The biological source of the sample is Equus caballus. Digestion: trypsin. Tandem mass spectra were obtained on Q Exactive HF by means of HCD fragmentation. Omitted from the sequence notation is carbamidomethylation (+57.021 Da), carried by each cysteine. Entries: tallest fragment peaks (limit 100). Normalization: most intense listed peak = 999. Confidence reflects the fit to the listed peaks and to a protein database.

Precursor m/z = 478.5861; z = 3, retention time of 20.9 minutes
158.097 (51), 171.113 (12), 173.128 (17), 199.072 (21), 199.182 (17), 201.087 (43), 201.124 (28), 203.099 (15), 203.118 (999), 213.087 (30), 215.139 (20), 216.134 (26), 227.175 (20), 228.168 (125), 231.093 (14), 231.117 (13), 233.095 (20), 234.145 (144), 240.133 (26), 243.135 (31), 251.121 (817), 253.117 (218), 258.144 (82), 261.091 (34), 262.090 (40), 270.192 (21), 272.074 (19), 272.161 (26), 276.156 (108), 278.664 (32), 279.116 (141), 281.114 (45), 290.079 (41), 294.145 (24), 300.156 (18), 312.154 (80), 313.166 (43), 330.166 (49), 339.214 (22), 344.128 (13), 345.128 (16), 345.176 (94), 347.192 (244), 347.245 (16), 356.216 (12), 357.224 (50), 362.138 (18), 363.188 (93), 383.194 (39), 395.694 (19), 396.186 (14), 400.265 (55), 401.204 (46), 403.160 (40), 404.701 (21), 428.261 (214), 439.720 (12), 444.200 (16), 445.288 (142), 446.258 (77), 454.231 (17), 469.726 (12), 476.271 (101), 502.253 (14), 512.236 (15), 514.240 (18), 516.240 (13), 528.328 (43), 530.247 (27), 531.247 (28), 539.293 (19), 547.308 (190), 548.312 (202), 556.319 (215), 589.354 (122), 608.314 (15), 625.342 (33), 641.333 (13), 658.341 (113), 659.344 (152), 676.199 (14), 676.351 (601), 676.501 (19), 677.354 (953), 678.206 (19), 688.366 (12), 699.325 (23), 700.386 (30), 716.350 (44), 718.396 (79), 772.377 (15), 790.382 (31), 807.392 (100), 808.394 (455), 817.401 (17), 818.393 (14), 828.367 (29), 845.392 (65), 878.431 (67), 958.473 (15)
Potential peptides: {"RLSAQCELIESK": "very strong, 99%"}
Modifications: only the fixed ones | Formula: C59H104N18O21S | Calculated mass: 1432.7344 Da | Matched intensity: 19% | Cleavages seen: 9 of 11 | From protein: Cysteine rich secretory protein 1 (CRISP1, A0A9R1SSQ2) | Residues: 139-150 | Residues whose order the peaks leave open: R1-L2, S11-K12
Peaks accounted for: 216.134 is y2-H2O; 234.145 is y2; 270.192 is b2; 278.664 is b5++; 339.214 is b3-H2O; 345.176 is y3-H2O; 357.224 is b3; 363.188 is y3; 400.265 is a4; 428.261 is b4; 439.720 is y7++; 476.271 is y4; 528.328 is a5; 539.293 is b5-NH3; 556.319 is b5; 589.354 is y5; 699.325 is b6-NH3; 700.386 is y6-H2O; 716.350 is b6; 718.396 is y6; 817.401 is a7; 828.367 is b7-NH3; 845.392 is b7; 878.431 is y7; 958.473 is b8
Probably mixed in: FMETVAEK (2+, m/z 477.73): 276.156 is y2; 279.116 is b2; 347.192 is y3; 446.258 is y4; 547.308 is y5; 676.351 is y6; 807.392 is y7